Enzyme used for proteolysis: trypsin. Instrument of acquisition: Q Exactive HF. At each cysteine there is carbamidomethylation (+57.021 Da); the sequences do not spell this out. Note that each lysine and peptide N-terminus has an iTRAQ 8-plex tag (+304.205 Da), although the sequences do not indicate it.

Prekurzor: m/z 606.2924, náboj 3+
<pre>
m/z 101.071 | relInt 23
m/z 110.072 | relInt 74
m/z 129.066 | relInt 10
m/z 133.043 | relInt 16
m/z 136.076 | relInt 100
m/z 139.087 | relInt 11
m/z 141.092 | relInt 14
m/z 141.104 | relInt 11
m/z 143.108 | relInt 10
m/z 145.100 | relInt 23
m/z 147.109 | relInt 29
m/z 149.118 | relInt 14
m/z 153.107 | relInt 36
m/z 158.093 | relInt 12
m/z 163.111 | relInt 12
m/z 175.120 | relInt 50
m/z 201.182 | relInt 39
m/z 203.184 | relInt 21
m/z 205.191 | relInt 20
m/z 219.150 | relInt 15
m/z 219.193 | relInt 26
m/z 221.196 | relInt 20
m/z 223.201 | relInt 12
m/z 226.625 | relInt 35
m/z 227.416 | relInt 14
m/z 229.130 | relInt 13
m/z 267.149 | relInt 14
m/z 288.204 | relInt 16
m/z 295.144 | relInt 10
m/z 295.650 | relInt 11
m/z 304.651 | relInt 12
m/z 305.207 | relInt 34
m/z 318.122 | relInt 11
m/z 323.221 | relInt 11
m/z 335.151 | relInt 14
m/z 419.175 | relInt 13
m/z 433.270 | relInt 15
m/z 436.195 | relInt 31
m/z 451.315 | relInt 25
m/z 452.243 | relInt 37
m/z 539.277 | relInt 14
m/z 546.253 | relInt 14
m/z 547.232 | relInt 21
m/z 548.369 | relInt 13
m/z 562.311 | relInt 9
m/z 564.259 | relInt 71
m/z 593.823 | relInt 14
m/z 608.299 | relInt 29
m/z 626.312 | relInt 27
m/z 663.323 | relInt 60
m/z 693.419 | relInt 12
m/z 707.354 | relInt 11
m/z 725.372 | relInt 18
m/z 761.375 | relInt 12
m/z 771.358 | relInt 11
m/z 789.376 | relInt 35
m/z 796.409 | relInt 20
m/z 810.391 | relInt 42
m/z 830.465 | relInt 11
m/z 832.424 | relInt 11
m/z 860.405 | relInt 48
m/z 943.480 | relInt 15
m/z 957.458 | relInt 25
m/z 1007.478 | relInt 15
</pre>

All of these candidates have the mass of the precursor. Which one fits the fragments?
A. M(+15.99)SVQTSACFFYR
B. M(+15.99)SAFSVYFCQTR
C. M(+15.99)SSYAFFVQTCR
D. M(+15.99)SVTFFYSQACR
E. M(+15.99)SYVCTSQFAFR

Option C: M(+15.99)SSYAFFVQTCR. Ion types: b and y; matched: 3 for A, 5 for B, 13 for C, 4 for D and 3 for E.

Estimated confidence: confident
Fragment assignments:
101.071 → Imm-Q
133.043 → Imm-C(cam)
136.076 → Imm-Y
158.093 → y1-NH3
175.120 → y1
267.149 → internal-FF-CO
295.144 → internal-FF
318.122 → y2-NH3
335.151 → y2
419.175 → y3-NH3
436.195 → y3
452.243 → b1
539.277 → b2
546.253 → y4-H2O
547.232 → y4-NH3
562.311 → b3-CH4SO
564.259 → y4
608.299 → b3-H2O
626.312 → b3
663.323 → y5
725.372 → b4-CH4SO
761.375 → a4
771.358 → b4-H2O
789.376 → b4
796.409 → b5-CH4SO
810.391 → y6
860.405 → b5
943.480 → b6-CH4SO
957.458 → y7
1007.478 → b6